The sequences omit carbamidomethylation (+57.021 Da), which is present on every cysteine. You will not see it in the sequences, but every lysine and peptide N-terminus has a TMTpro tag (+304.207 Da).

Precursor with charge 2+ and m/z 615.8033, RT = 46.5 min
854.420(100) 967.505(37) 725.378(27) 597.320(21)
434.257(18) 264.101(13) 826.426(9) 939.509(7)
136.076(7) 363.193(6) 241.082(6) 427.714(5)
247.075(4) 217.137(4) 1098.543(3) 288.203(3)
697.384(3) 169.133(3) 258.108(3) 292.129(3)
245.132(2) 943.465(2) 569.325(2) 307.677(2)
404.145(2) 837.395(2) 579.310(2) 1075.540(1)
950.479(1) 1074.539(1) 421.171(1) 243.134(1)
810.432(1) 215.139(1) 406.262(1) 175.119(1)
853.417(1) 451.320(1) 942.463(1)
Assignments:
ion	m/z
Y immonium	136.076
int(EL-CO)	215.139
int(LM-CO)	217.137
int(EL)	243.134
int(LM)	245.132
y2-NH3	247.075
int(QE)	258.108
y2	264.101
int(YQ)	292.129
a1	406.262
int(YQE)	421.171
b1	434.257
a2	569.325
b2-H2O	579.310
b2	597.320
a3	697.384
b3	725.378
a4	826.426
b4-NH3	837.395
b4	854.420
a5	939.509
b5-NH3	950.479
b5	967.505
b6	1098.543
Leading candidate: EYQELMN (99%)
Modifications: only the fixed ones
Precursor error: -0.2 ppm
Matched intensity: 88%
Bonds covered: 6 of 6
Neutral mass: 1229.592 Da
Residues whose order the peaks leave open: none

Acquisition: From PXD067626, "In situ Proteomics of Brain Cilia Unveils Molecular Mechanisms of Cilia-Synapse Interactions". Taxonomy: Mus musculus. Recorded for this sample: extract: streptavidin-enriched biotinylated proteins; fraction: fraction 2. The protease here was trypsin. Tandem mass spectra were obtained by HCD.